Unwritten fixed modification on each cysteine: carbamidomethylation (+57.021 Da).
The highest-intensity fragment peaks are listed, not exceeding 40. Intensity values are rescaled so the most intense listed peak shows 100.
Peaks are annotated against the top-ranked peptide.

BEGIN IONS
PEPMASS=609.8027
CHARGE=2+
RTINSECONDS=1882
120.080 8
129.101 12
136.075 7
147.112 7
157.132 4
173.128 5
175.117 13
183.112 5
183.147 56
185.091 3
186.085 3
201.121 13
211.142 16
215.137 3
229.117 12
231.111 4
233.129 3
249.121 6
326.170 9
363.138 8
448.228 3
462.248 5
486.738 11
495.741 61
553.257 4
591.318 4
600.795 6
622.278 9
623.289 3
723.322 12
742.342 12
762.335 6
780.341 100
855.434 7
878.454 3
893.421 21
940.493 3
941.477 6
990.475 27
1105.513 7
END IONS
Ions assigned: 175.12 (y1) | 462.25 (y4) | 622.28 (y5) | 723.32 (y6) | 780.34 (y7) | 893.42 (y8) | 990.48 (y9) | 495.74 (y9^2+) | 1105.51 (y10) | 553.26 (y10^2+) | 229.12 (b2) | 326.17 (b3) | 762.34 (y7-H2O) | 486.74 (y9-H2O^2+) | 201.12 (a2) | 600.80 (prec-H2O^2+) | 183.15 (int PI-CO) | 211.14 (int PI)
Proposed peptide: IDPIGTCVGMR
Chance of being right: 99%
Mods: only the fixed ones
Formula: C50H87N15O16S2
Matched intensity: 76%
Backbone bonds with an ion: 8 of 10
Order taken from the database: V8-M10

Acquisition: Digestion was done with trypsin. Spectra from Orbitrap Exploris 480, fragmentation method HCD.